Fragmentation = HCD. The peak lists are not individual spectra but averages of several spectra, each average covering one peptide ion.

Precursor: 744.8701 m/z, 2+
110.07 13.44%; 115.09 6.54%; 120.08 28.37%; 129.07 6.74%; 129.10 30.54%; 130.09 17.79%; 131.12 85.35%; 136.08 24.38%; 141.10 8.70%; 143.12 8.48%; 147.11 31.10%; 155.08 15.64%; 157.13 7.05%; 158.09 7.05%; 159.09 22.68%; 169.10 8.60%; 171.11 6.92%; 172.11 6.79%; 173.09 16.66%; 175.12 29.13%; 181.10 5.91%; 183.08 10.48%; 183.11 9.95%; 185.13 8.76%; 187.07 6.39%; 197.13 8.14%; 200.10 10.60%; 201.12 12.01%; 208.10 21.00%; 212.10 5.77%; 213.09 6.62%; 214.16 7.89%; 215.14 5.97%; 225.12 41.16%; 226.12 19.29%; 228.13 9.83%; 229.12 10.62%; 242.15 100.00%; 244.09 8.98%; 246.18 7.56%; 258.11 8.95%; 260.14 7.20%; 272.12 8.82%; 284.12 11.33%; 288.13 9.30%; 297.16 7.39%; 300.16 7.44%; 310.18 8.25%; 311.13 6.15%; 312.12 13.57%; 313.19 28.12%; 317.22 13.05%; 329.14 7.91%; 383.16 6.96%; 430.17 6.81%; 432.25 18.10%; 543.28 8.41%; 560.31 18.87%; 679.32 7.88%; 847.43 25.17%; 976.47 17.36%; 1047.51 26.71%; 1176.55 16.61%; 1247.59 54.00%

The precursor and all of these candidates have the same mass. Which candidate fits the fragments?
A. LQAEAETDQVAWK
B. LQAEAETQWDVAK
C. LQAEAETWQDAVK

Option C. How many b and y ions does each candidate match? 8 for A, 10 for B and 12 for C.

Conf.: 0.99
Explained peaks:
147.11 y1
246.18 y2
317.22 y3
432.25 y4
560.31 y5
847.43 y7
976.47 y8
1047.51 y9
1176.55 y10
1247.59 y11
242.15 b2
313.19 b3
129.10 y1-H2O
130.09 y1-NH3
543.28 y5-NH3
679.32 y12-H2O++
225.12 b2-NH3
214.16 a2
143.12 internal AV-CO
171.11 internal AV
172.11 internal QA-CO
187.07 internal DA
200.10 internal QA
244.09 internal QD
260.14 internal TW-CO
272.12 internal AEA
288.13 internal TW
311.13 internal QAE-H2O
329.14 internal QAE
430.17 internal WQD
159.09 W immonium